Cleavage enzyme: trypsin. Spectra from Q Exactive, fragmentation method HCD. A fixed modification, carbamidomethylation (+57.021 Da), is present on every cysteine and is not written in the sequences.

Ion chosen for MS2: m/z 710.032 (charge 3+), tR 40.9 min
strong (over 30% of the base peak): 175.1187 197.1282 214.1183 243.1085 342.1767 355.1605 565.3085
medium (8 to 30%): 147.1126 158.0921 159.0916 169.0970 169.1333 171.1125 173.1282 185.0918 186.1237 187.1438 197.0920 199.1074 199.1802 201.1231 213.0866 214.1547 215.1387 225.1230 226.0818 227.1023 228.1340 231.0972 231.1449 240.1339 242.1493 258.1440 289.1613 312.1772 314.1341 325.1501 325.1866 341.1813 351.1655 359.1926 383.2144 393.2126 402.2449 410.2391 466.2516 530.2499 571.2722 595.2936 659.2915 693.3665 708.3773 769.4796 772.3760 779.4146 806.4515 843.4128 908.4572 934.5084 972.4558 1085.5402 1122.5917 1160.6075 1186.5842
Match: no reliable match
Observed mass: 2127.074 Da